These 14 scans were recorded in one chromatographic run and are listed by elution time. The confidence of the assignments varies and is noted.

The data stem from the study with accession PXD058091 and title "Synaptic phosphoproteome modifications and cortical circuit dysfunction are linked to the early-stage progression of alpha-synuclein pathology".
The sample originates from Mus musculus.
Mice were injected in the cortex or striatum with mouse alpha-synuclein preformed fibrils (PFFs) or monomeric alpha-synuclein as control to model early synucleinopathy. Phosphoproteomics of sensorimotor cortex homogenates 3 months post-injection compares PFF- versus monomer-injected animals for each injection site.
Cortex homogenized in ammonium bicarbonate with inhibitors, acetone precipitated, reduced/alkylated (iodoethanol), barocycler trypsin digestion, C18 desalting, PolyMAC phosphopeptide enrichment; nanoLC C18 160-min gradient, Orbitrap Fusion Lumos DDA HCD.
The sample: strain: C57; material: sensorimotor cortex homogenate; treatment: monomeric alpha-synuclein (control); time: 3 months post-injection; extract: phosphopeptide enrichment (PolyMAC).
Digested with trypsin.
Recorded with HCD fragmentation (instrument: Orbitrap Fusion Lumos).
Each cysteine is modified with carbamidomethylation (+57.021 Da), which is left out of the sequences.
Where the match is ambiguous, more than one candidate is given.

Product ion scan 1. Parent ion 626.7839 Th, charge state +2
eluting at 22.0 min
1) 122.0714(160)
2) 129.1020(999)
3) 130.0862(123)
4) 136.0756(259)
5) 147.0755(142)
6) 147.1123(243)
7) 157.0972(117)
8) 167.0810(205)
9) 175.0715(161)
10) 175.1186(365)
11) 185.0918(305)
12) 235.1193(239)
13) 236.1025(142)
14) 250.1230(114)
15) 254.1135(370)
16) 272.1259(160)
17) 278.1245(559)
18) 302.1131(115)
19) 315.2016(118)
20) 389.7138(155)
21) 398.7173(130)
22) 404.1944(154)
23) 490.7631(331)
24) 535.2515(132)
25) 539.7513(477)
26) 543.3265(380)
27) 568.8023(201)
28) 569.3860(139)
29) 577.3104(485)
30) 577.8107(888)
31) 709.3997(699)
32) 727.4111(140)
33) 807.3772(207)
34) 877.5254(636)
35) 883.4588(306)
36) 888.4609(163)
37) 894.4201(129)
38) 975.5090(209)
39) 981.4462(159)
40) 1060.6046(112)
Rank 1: SSPSSPS[+79.9663]PTLGR (very high, 98%)
Monoisotopic mass: 1251.5496 Da
Intensity explained: 37%
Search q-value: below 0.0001
Taxon: Mus musculus
Fragment ions:
- y(1) +R, 175.1186
- y(5), 543.3265
- y(7) +PS[+79.9663], 807.3772
- y(7)^2+, 404.1944
- y(8) +S, 894.4201
- y(9) +S, 981.4462
- y(10)^2+ +P, 539.7513
- b(2) +SS, 175.0715
- b(3) +P, 272.1259
- y(7)-H3PO4, 709.3997
- y(8)-H3PO4^2+, 398.7173
- y(9)-H3PO4, 883.4588
- y(10)-H3PO4^2+, 490.7631
- b(3)-H2O, 254.1135
- a(2), 147.0755

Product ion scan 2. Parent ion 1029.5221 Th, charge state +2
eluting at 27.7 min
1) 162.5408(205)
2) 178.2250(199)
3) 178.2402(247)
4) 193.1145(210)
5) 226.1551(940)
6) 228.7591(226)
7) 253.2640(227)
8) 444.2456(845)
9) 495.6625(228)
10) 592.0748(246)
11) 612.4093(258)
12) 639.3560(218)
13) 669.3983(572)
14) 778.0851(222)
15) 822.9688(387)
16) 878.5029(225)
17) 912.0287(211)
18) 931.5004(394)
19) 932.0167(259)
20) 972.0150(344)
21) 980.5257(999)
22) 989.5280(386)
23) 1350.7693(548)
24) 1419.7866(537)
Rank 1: SPMPKS[+79.9663]PVEEVKPKPEAK (high, 85%)
Monoisotopic mass: 2057.0268 Da
Intensity explained: 53%
Taxon: Mus musculus
Fragment ions:
- y(4), 444.2456
- y(6) +PK, 669.3983
- y(12), 1350.7693
- y(13)-H3PO4, 1419.7866
- y(15)-H3PO4^2+, 822.9688
- prec-H3PO4^2+, 980.5257
- int(PK), 226.1551

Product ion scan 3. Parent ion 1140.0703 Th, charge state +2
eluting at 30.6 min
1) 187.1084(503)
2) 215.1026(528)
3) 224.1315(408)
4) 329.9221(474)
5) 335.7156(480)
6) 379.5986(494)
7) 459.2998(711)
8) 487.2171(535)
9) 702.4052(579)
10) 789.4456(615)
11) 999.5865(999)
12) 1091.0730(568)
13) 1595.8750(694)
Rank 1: DVSGQVPSAGKSS[+79.9663]PTVDKAQLK (moderate, 70%); else DVSGQVPSAGKS[+79.9663]SPTVDKAQLK (very low, 10%); else DVSGQVPS[+79.9663]AGKSSPTVDKAQLK (very low, 10%)
Taxon: Mus musculus
Fragment ions for the first candidate:
- y(4), 459.2998
- y(6) +DK, 702.4052
- y(9) +PTV, 999.5865
- b(2) +DV, 215.1026
- b(5) +SGQ, 487.2171
- y(16)-H3PO4, 1595.8750
- a(2), 187.1084
- prec-H3PO4^2+, 1091.0730

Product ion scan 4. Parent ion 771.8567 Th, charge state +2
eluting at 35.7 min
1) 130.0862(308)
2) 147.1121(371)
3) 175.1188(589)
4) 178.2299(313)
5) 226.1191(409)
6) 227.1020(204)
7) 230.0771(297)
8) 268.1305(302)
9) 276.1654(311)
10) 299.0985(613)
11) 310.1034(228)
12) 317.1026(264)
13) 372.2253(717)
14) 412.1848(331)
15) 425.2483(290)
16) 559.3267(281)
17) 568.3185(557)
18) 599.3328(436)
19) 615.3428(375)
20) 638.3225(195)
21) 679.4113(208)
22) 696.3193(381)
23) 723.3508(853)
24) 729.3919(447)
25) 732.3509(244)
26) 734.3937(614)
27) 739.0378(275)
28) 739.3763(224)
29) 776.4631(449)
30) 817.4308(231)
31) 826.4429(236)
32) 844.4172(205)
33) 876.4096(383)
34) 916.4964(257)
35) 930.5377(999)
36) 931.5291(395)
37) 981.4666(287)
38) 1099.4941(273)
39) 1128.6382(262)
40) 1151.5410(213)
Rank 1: CSS[+79.9663]PTPGPPPLPQK (high, 90%); else CS[+79.9663]SPTPGPPPLPQK (very low, 5%)
Monoisotopic mass: 1541.6949 Da
Intensity explained: 25%
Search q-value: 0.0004
Taxon: Mus musculus
Fragment ions for the first candidate:
- y(1) +K, 147.1121
- y(3) +PQ, 372.2253
- y(6) +PPL, 679.4113
- y(7) +P, 776.4631
- y(9) +PG, 930.5377
- y(11) +PT, 1128.6382
- y(1)-NH3, 130.0862
- y(12)-H3PO4^2+, 599.3328

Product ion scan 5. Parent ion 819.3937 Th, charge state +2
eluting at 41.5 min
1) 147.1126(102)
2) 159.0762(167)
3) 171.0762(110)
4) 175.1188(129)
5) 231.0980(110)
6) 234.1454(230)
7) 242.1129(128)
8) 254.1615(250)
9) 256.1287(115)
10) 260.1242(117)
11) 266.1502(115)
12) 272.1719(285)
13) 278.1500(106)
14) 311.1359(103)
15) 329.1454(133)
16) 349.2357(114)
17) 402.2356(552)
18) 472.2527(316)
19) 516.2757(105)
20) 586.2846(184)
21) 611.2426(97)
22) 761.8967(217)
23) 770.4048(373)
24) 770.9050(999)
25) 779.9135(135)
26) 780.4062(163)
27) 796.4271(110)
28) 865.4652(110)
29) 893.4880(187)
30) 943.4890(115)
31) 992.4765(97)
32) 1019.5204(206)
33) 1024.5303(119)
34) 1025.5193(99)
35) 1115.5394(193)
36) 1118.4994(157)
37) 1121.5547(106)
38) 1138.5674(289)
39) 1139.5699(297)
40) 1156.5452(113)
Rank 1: RPIS[+79.9663]ADSAIMNPASK (low, 50%); else RPISADS[+79.9663]AIMNPASK (low, 45%)
Fragment ions for the first candidate:
- y(1) +K, 147.1126
- y(2) +S, 234.1454
- y(4) +PA, 402.2356
- y(5) +N, 516.2757
- b(2) +RP, 254.1615
- b(3)-H2O, 349.2357
- b(8)-H3PO4, 780.4062
- b(9)-H3PO4, 893.4880
- b(10)-H3PO4, 1024.5303
- b(11)-H3PO4, 1138.5674
- prec-H3PO4^2+, 770.4048
- int(PAS), 256.1287
- b(11)-H3PO4 iso1, 1139.5699

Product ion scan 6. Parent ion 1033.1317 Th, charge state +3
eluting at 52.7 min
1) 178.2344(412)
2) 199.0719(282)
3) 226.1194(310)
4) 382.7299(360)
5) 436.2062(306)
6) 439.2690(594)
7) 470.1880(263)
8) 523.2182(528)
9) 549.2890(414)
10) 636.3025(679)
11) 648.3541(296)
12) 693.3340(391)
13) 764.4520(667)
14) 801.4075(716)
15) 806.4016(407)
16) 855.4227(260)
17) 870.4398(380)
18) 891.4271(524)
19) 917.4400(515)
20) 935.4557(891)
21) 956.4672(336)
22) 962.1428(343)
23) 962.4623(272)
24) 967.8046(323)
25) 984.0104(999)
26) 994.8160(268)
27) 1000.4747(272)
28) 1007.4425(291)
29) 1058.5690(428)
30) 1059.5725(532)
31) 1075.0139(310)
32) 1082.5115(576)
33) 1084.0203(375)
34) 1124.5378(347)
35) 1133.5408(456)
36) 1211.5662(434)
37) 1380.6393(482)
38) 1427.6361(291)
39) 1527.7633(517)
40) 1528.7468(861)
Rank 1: RRPVSVS[+79.9663]PSSS[+79.9663]QEISENQYAVICSEK (very low, 35%); else RRPVSVS[+79.9663]PSS[+79.9663]SQEISENQYAVICSEK (very low, 20%); else RRPVSVS[+79.9663]PS[+79.9663]SSQEISENQYAVICSEK (very low, 15%); else RRPVSVS[+79.9663]PSSSQEIS[+79.9663]ENQYAVICSEK (very low, 5%)
Fragment ions for the first candidate:
- y(4), 523.2182
- y(5) +I, 636.3025
- y(7) +AV, 806.4016
- y(10) +NQY, 1211.5662
- y(12) +SE, 1427.6361
- b(10), 1133.5408
- b(7)-H3PO4, 764.4520
- b(7)-H3PO4^2+, 382.7299
- prec-H3PO4^3+, 1000.4747

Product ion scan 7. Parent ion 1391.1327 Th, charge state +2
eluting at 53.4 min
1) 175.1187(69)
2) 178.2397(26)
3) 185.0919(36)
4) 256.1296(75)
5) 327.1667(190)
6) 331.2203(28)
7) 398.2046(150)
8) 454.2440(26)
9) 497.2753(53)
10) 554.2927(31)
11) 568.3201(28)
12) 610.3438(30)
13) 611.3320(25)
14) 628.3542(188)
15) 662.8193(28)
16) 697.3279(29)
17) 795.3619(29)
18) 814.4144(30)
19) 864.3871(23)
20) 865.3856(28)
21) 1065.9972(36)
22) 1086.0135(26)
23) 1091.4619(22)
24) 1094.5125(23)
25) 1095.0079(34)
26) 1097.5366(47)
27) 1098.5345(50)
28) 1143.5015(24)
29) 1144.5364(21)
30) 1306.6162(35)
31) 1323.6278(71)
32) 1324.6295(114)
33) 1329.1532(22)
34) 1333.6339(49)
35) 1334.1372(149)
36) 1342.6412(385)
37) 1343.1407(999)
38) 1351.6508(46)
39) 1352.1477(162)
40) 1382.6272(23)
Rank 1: [+42.0106]-AAAAAVGPGLGSGPGDS[+79.9663]PEGPEADAPERR (moderate, 80%); else [+42.0106]-AAAAAVGPGLGS[+79.9663]GPGDSPEGPEADAPERR (very low, 5%)
Taxon: Mus musculus
Fragment ions for the first candidate:
- y(1) +R, 175.1187
- y(2) +R, 331.2203
- y(5) +APE, 628.3542
- y(7) +AD, 814.4144
- y(10) +GPE, 1097.5366
- y(12) +PE, 1323.6278
- b(2) +[+42.0106]-AA, 185.0919
- b(3) +A, 256.1296
- b(4) +A, 327.1667
- b(5) +A, 398.2046
- b(6) +V, 497.2753
- b(7) +G, 554.2927
- y(5)-H2O, 610.3438
- y(5)-NH3, 611.3320
- y(12)-NH3, 1306.6162
- prec-NH3^2+, 1382.6272
- int(APER), 454.2440
- y(10) iso1, 1098.5345
- y(12) iso1, 1324.6295

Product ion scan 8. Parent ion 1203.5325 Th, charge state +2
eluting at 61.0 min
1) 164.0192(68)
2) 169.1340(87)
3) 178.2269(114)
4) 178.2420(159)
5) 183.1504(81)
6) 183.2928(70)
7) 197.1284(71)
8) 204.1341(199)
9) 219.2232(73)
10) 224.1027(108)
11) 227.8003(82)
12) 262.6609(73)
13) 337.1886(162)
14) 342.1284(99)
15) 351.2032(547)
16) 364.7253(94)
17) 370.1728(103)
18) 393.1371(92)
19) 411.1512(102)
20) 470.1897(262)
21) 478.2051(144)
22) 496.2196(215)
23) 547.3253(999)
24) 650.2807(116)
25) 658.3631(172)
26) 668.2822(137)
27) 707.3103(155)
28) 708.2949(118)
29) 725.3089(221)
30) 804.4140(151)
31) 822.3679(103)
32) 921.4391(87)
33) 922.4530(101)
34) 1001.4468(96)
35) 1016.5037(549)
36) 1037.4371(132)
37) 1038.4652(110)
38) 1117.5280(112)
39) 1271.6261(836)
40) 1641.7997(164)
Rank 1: EDSPLGS[+79.9663]PGSQPGTPDEQPVFGK (moderate, 65%); else EDS[+79.9663]PLGSPGSQPGTPDEQPVFGK (very low, 15%); else EDSPLGSPGS[+79.9663]QPGTPDEQPVFGK (very low, 10%)
Taxon: Mus musculus
Fragment ions for the first candidate:
- y(2) +GK, 204.1341
- y(3) +F, 351.2032
- y(5) +PV, 547.3253
- y(9), 1016.5037
- y(12) +PGT, 1271.6261
- b(4)-H2O, 411.1512
- b(7)-H3PO4, 668.2822
- b(9)-H3PO4, 822.3679
- int(PV-CO), 169.1340
- int(PV), 197.1284
- int(PDE), 342.1284
- int(PGSQ), 370.1728
- int(PDEQ), 470.1897

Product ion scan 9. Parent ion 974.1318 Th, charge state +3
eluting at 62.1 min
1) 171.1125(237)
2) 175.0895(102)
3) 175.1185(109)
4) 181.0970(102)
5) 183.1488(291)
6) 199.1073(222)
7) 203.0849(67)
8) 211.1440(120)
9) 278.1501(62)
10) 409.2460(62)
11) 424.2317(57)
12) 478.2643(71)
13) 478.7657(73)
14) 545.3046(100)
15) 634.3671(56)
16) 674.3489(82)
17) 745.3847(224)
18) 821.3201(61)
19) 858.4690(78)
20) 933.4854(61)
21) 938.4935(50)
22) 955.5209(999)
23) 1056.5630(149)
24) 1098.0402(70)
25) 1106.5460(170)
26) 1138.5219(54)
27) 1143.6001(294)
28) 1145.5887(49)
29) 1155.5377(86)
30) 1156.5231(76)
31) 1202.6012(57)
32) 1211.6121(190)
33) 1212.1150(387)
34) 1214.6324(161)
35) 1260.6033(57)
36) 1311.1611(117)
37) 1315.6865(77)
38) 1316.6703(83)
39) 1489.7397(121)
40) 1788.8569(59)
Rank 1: MAPTPIPTRS[+79.9663]PSDSSTASTPIAEQIER (moderate, 75%); else MAPTPIPT[+79.9663]RSPSDSSTASTPIAEQIER (very low, 10%); else MAPTPIPTRSPS[+79.9663]DSSTASTPIAEQIER (very low, 5%)
Taxon: Mus musculus
Fragment ions for the first candidate:
- y(1) +R, 175.1185
- y(4) +QIE, 545.3046
- y(5) +E, 674.3489
- y(6) +A, 745.3847
- y(7) +I, 858.4690
- y(8) +P, 955.5209
- y(8)^2+, 478.2643
- y(9) +T, 1056.5630
- y(10) +S, 1143.6001
- y(11) +A, 1214.6324
- y(12) +T, 1315.6865
- y(14) +SS, 1489.7397
- y(17) +PSD, 1788.8569
- y(21)^2+, 1155.5377
- y(23)^2+ +PI, 1260.6033
- b(2) +MA, 203.0849
- y(8)-NH3, 938.4935
- y(21)-H3PO4^2+, 1106.5460
- y(23)-H3PO4^2+, 1211.6121
- a(2), 175.0895
- int(PT-CO), 171.1125
- int(PT-H2O), 181.0970
- int(PI-CO), 183.1488
- int(PT), 199.1073
- int(PI), 211.1440
- int(PTPI), 409.2460
- y(8)^2+ iso1, 478.7657
- y(23)-H3PO4^2+ iso1, 1212.1150

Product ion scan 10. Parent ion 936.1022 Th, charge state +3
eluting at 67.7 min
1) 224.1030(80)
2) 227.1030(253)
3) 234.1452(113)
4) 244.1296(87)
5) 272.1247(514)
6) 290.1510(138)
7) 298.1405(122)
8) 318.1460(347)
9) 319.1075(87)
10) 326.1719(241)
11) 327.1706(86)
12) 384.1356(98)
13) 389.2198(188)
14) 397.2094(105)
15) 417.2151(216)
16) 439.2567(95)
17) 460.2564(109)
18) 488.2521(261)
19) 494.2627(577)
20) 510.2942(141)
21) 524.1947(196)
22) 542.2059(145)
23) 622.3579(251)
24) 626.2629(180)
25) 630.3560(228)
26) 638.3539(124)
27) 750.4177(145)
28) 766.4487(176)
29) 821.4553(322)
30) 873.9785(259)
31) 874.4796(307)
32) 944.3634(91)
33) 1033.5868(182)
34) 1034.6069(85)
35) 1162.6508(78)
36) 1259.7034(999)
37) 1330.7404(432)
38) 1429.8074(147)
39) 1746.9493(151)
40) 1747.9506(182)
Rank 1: GDVMSTACGT[+79.9663]PGYVAPEVLAQKPYSK (low, 40%); else GDVMS[+79.9663]TACGTPGYVAPEVLAQKPYSK (very low, 30%); else GDVMST[+79.9663]ACGTPGYVAPEVLAQKPYSK (very low, 30%)
Taxon: Mus musculus
Fragment ions for the first candidate:
- y(2) +SK, 234.1452
- y(3) +Y, 397.2094
- y(4) +P, 494.2627
- y(5) +K, 622.3579
- y(6) +Q, 750.4177
- y(7) +A, 821.4553
- y(10) +EVL, 1162.6508
- y(11) +P, 1259.7034
- y(11)^2+, 630.3560
- y(12) +A, 1330.7404
- y(13) +V, 1429.8074
- y(16) +PGY, 1746.9493
- y(16)^2+, 873.9785
- b(3) +GDV, 272.1247
- a(3), 244.1296
- int(PE), 227.1030
- int(APE), 298.1405
- int(PGY), 318.1460
- int(PEV), 326.1719
- int(KPY), 389.2198
- int(PGYV), 417.2151
- int(PEVL), 439.2567
- int(PGYVA), 488.2521
- int(PEVLA), 510.2942
- int(PEVLAQ), 638.3539
- y(16)^2+ iso1, 874.4796
- y(16) iso1, 1747.9506

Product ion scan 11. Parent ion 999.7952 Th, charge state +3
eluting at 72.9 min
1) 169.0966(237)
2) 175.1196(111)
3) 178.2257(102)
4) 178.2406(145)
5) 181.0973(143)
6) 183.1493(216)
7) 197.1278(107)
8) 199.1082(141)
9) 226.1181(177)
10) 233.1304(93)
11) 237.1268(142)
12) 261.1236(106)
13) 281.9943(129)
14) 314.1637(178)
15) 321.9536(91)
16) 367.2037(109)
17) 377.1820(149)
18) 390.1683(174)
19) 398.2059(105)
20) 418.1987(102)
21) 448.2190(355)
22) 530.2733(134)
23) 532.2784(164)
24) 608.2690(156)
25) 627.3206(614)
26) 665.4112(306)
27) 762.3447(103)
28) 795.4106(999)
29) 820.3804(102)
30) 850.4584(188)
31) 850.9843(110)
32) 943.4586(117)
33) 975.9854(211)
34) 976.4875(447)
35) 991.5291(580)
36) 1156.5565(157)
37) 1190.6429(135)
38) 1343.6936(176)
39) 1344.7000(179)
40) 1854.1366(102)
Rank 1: EGYPLPYEPPATDGS[+79.9663]PGPTPVPAPGPGSGR (moderate, 75%); else EGYPLPYEPPAT[+79.9663]DGSPGPTPVPAPGPGSGR (very low, 10%)
Taxon: Mus musculus
Fragment ions for the first candidate:
- y(1) +R, 175.1196
- y(5)^2+, 237.1268
- y(6) +G, 530.2733
- y(7) +P, 627.3206
- y(7)^2+, 314.1637
- y(9) +PA, 795.4106
- y(9)^2+, 398.2059
- y(11) +PV, 991.5291
- y(15), 1343.6936
- b(7), 820.3804
- y(22)-H3PO4^2+, 975.9854
- int(PA), 169.0966
- int(PT-H2O), 181.0973
- int(PV), 197.1278
- int(PT), 199.1082
- int(APG), 226.1181
- int(YP-CO), 233.1304
- int(YP), 261.1236
- int(PYE), 390.1683
- y(22)-H3PO4^2+ iso1, 976.4875
- y(15) iso1, 1344.7000

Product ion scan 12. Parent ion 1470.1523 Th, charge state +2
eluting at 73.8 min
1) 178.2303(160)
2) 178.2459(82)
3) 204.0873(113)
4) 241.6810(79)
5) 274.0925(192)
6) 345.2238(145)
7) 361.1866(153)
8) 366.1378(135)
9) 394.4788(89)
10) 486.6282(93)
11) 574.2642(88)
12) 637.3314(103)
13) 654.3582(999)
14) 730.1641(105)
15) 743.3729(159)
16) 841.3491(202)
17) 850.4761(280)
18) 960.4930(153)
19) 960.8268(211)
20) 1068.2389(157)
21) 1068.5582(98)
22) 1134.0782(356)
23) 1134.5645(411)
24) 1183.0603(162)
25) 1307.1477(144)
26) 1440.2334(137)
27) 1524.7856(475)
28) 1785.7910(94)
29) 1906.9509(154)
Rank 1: TYET[+79.9663]PPPS[+79.9663]PGLDPTFSNQPVPPDAVR (very low, 25%); else T[+79.9663]YETPPPS[+79.9663]PGLDPTFSNQPVPPDAVR (very low, 20%); else TY[+79.9663]ETPPPS[+79.9663]PGLDPTFSNQPVPPDAVR (very low, 10%)
Fragment ions for the first candidate:
- y(3) +AVR, 345.2238
- y(6) +PPD, 654.3582
- y(8) +PV, 850.4761
- y(14), 1524.7856
- y(18), 1906.9509
- y(22)^2+, 1183.0603
- y(6)-NH3, 637.3314
- y(22)-H3PO4^2+, 1134.0782

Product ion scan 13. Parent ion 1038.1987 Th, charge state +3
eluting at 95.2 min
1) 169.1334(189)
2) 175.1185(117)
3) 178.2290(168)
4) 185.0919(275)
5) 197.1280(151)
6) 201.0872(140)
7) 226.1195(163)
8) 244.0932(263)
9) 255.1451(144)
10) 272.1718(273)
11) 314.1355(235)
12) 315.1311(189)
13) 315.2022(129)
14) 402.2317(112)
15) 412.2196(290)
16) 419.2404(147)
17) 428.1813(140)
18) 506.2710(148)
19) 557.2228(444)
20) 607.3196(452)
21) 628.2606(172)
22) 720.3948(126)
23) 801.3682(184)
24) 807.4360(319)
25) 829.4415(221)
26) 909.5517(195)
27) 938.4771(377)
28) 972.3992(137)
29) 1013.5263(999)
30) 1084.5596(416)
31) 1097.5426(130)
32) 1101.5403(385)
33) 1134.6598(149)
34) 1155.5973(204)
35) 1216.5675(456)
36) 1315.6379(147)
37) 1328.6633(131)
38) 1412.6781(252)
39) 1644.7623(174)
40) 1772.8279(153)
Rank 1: GASPVPESSLTADLLSVDAFAAPSPASTASPAK (high, 90%)
Monoisotopic mass: 3111.5612 Da
Intensity explained: 29%
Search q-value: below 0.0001
Taxon: Mus musculus
Fragment ions:
- y(3) +PAK, 315.2022
- y(4) +S, 402.2317
- y(9), 829.4415
- y(11) +PS, 1013.5263
- y(12) +A, 1084.5596
- y(13) +A, 1155.5973
- b(5), 412.2196
- b(12), 1097.5426
- int(PES), 314.1355

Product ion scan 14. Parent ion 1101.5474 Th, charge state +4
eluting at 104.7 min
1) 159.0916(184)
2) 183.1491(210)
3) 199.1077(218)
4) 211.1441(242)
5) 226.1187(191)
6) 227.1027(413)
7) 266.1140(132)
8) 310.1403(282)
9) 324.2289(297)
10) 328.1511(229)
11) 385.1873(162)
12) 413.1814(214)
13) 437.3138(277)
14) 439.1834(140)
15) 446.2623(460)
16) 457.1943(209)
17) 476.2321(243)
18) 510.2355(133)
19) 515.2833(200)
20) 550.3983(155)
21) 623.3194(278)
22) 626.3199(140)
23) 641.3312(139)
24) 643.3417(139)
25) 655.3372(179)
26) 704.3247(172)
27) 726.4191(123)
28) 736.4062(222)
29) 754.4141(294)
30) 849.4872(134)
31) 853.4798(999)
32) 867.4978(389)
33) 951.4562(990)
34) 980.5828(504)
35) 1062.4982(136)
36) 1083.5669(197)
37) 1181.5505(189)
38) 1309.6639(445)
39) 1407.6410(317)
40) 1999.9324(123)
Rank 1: EGPFPLILLPQFGGYWIEGTNHEISSLPETEPLQS[+79.9663]PTTK (high, 90%)
Monoisotopic mass: 4402.1450 Da
Intensity explained: 95%
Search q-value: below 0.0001
Taxon: Mus musculus
Fragment ions:
- y(4), 446.2623
- y(8), 951.4562
- y(8)^2+, 476.2321
- y(10) +TE, 1181.5505
- y(12) +PE, 1407.6410
- y(12)^2+, 704.3247
- b(6), 641.3312
- b(7) +I, 754.4141
- b(8) +L, 867.4978
- b(9) +L, 980.5828
- y(5)-H3PO4, 515.2833
- y(6)-H3PO4, 643.3417
- y(8)-H3PO4, 853.4798
- y(9)-H2O, 1062.4982
- y(10)-H3PO4, 1083.5669
- y(12)-H3PO4, 1309.6639
- y(12)-H3PO4^2+, 655.3372
- b(3)-H2O, 266.1140
- b(4)-H2O, 413.1814
- b(5)-H2O, 510.2355
- b(6)-H2O, 623.3194
- b(7)-H2O, 736.4062
- b(8)-H2O, 849.4872
- a(7), 726.4191
- int(PL-CO), 183.1491
- int(PT), 199.1077
- int(PL), 211.1441
- int(PQ), 226.1187
- int(PE), 227.1027
- int(PET-H2O), 310.1403
- int(PLI), 324.2289
- int(PET), 328.1511
- int(PLIL), 437.3138
- int(PETE), 457.1943
- int(PLILL), 550.3983
- W immonium, 159.0916